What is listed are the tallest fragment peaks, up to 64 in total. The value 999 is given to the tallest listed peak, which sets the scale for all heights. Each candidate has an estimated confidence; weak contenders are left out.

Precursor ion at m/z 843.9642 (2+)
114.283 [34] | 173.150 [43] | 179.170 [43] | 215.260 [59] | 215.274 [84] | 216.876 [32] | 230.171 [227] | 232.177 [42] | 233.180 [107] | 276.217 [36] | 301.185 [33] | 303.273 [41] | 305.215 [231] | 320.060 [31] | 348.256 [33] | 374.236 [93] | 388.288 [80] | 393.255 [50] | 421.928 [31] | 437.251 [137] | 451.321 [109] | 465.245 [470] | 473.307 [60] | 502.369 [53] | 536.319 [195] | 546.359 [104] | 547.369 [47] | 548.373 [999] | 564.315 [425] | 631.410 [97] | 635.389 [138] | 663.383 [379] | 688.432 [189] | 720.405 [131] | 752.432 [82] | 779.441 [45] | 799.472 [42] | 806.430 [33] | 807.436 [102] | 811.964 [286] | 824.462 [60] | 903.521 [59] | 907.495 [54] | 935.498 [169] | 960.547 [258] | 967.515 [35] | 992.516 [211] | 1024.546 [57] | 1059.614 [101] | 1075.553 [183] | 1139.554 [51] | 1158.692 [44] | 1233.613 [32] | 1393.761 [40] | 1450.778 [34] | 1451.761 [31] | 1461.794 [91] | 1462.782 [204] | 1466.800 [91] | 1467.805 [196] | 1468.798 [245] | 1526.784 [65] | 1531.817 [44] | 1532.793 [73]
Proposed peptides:
1. (+304.21)-C(+57.02)VVGSQGM(+15.99)PK(+304.21) | 99%
Mods: a TMTpro tag on the N-terminus, carbamidomethylation on C1, oxidation on M8 and a TMTpro tag on K10
Elemental formula: C59[13C]14H125N15[15N]4O21S2
Calculated mass: 1685.9090 Da
Precursor mass error: +2.9 ppm
Explained intensity: 66%
Bond coverage: 9 of 9
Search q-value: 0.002
Neutral mass: 1685.914 Da
Termini: one end was not made by the enzyme
Stretches of unproven order: none
Assignments: 451.321 = y1, 548.373 = y2, 752.432 = y4, 967.515 = y6, 1024.546 = y7, 465.245 = b1, 564.315 = b2, 663.383 = b3, 720.405 = b4, 807.436 = b5, 935.498 = b6, 992.516 = b7, 1139.554 = b8, 631.410 = y3-CH4SO, 688.432 = y4-CH4SO, 903.521 = y6-CH4SO, 960.547 = y7-CH4SO, 1059.614 = y8-CH4SO, 1075.553 = b8-CH4SO, 437.251 = a1, 536.319 = a2, 635.389 = a3, 779.441 = a5, 907.495 = a6, 811.964 = p-CH4SO²⁺, 305.215 = whole tag

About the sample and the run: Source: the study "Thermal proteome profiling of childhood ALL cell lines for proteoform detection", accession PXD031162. Species sampled: Homo sapiens. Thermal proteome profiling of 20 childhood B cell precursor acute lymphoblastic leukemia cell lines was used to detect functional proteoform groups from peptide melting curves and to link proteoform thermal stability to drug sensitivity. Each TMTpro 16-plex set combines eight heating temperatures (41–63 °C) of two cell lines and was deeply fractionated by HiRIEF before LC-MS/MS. Experimental condition: material: cells; health: childhood B cell precursor acute lymphoblastic leukemia; extract: soluble protein after heat treatment; fraction: 56. enzyme=trypsin. Instrument used: Q Exactive HF. Fragmentation used: HCD.